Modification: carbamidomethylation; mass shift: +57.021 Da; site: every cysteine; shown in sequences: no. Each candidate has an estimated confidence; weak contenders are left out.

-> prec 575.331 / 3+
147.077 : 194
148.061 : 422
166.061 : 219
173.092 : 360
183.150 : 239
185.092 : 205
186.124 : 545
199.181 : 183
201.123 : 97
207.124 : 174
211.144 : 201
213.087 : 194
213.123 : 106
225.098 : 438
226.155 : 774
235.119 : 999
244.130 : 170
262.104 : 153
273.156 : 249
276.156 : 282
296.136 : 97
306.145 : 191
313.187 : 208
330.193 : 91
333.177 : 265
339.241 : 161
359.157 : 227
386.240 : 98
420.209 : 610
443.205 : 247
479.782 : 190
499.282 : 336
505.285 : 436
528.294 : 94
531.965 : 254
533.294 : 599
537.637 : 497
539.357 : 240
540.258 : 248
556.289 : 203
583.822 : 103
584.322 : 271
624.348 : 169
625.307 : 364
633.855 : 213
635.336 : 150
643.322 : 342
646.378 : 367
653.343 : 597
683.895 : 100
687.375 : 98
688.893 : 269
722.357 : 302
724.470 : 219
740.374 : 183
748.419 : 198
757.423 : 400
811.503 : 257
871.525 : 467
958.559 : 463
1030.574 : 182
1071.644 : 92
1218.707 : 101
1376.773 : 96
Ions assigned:
| m/z | ion |
|---|---|
| 148.061 | y1 |
| 276.156 | y2 |
| 333.177 | y3 |
| 420.209 | y4 |
| 533.294 | y5 |
| 646.378 | y6 |
| 871.525 | y8 |
| 958.559 | y9 |
| 479.782 | y9^2+ |
| 1071.644 | y10 |
| 1218.707 | y11 |
| 1376.773 | y13 |
| 688.893 | y13^2+ |
| 757.423 | y14^2+ |
| 505.285 | y14^3+ |
| 537.637 | y15^3+ |
| 211.144 | b2 |
| 653.343 | b6 |
| 330.193 | b3-18 |
| 635.336 | b6-18 |
| 748.419 | b7-18 |
| 183.150 | a2 |
| 273.156 | internal SGK |
| 296.136 | internal HSA |
| 306.145 | internal SAF |
| 313.187 | internal SPK |
| 339.241 | internal PKI |
| 386.240 | internal ISGK |
| 443.205 | internal HSAF |
| 539.357 | internal PKIIS |
| 540.258 | internal PHSAF |
Shortlist:
1. IPHSAFISPKIISGKE [99%]
Monoisotopic mass: 1722.9669 Da; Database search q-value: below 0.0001; From protein: Homeodomain-interacting protein kinase 3 (Hipk3, Q9ERH7); Location: 778-793; Residues the ladder does not order: S4-A5, P9-K10

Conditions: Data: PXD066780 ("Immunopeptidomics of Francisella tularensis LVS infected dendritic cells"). The peptides were not produced by a protease digestion step. What were the spectra measured on? Q Exactive.